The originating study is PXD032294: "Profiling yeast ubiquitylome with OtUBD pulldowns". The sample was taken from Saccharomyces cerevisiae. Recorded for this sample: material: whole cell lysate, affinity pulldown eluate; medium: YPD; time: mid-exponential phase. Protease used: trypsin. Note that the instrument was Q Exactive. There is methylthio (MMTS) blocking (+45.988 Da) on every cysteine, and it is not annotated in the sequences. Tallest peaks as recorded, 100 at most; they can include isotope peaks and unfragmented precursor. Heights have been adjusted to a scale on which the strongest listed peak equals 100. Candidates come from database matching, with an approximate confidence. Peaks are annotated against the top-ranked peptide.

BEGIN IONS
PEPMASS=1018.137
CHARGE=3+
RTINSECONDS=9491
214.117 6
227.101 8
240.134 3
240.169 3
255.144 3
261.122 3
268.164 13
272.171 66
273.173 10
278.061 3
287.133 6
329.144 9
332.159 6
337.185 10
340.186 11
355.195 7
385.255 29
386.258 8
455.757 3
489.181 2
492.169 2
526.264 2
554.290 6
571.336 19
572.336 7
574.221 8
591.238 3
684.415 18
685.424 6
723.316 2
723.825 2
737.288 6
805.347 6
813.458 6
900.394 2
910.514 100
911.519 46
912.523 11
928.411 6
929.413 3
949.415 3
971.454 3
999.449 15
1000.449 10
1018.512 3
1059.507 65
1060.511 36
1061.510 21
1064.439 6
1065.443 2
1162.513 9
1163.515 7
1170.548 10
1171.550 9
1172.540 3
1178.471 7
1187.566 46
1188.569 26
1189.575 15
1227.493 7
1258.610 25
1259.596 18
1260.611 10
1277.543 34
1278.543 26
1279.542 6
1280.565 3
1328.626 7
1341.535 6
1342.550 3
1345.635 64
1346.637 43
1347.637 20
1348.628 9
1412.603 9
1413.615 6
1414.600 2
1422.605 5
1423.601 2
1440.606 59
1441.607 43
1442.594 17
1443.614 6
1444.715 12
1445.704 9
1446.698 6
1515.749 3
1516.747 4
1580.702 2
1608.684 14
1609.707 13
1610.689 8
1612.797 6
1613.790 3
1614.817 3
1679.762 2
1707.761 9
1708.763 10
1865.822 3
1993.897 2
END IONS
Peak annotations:
272.171  y2
385.255  y3
571.336  y4
684.415  y5
813.458  y6
910.514  y7
455.757  y7^2+
1059.507  y8
1187.566  y9
1258.610  y10
1345.635  y11
1444.715  y12
1515.749  y13
1612.797  y14
214.117  b2
329.144  b3
591.238  b5
928.411  b8
999.449  b9
1162.513  b10
1277.543  b11
1440.606  b12
1608.684  b14
1707.761  b15
1865.822  b17
1993.897  b18
255.144  y2-NH3
1170.548  y9-NH3
1328.626  y11-NH3
1280.565  y22-NH3^2+
574.221  b5-NH3
1422.605  b12-H2O
971.454  a9
1412.603  a12
1580.702  a14
1679.762  a15
227.101  PE internal
261.122  YP internal
268.164  PAV internal
278.061  QC internal
287.133  SAQ internal
332.159  YPA internal
340.186  PEL internal
355.195  PAVS internal
489.181  CPEL internal
492.169  NDFD internal
526.264  PELW internal
554.290  PAVSAQ internal
273.173  y2 13C
386.258  y3 13C
572.336  y4 13C
685.424  y5 13C
911.519  y7 13C
912.523  y7 13C2
929.413  b8 13C
1000.449  b9 13C
1060.511  y8 13C
1061.510  y8 13C2
1163.515  b10 13C
1171.550  y9-NH3 13C
1188.569  y9 13C
1189.575  y9 13C2
1278.543  b11 13C
1279.542  b11 13C2
1346.637  y11 13C
1347.637  y11 13C2
1413.615  a12 13C
1423.601  b12-H2O 13C
1441.607  b12 13C
1516.747  y13 13C
1613.790  y14 13C
1708.763  b15 13C
Best hit: VNDFDISHAYDYPAVSAQCPELWIPR - 99%
Modified residues: only the fixed ones; Elemental formula: C138H198N34O41S2; Calculated mass: 3051.3895 Da; Bonds covered: 20 of 25; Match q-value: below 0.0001; From protein: Uncharacterized protein RSN1 (RSN1, Q03516); Protein positions: 848-873; Neutral mass: 3051.389 Da